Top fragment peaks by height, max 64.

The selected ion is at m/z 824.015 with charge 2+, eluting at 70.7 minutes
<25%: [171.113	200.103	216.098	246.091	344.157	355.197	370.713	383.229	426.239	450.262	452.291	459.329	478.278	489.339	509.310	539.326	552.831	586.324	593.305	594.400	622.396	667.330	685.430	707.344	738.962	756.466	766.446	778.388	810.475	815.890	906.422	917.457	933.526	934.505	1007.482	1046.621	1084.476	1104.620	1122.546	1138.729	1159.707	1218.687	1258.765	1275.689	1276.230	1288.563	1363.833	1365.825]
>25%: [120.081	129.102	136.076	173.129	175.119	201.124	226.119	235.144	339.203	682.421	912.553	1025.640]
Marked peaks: 129.102 y1-18; 171.113 b2; 339.203 LPQ internal; 355.197 PEK internal; 426.239 APEK internal; 452.291 LLPQ internal; 459.329 y4; 509.310 b5; 594.400 a6; 622.396 b6; 682.421 y13^2; 685.430 y6; 738.962 y14^2; 756.466 y7; 912.553 y9; 1025.640 y10; 1138.729 y11; 1363.833 y13
Sequences that fit:
1. GLLPQLLGVAPEKAIK (75%)
2. GLIPQLIGVAPEKAIK (25%)
Neutral mass: 1646.015 Da

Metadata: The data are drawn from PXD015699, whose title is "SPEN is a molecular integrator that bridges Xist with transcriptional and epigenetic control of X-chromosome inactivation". This one is from Mus musculus. The sample: material: nuclear extract; extract: GFP-trap immunoprecipitate. Digestion was done with trypsin. Fragmentation by HCD; spectra measured on Q Exactive HF-X.